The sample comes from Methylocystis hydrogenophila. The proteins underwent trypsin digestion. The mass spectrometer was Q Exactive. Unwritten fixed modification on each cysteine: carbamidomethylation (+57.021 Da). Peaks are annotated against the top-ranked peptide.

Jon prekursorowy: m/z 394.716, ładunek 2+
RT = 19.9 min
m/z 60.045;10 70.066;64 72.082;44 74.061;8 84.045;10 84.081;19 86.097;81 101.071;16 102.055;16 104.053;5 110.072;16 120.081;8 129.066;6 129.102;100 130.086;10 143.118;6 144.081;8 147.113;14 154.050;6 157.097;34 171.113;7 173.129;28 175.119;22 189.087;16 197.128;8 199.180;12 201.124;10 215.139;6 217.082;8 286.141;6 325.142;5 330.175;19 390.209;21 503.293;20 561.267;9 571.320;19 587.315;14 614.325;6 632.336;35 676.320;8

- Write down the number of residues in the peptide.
  Residue count: 7.

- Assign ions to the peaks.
  175.119 (y1); 390.209 (y3); 503.293 (y4); 632.336 (y5); 157.097 (b2); 286.141 (b3); 129.102 (a2); 173.129 (int(LS-CO)); 201.124 (int(LS)); 60.045 (S immonium); 72.082 (V immonium); 84.045 (E-H2O immonium); 86.097 (L/I immonium); 101.071 (Q immonium); 102.055 (E immonium)

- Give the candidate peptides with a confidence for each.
  GVELSQR, highly likely, 90%

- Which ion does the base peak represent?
  m/z 129.102 = a2; the first 2 residues (GV), charge 1+, minus CO.

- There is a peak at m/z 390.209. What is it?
  m/z 390.209, ion y3, the last 3 residues (SQR), charge 1+.

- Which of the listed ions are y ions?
  y1, y3, y4 and y5.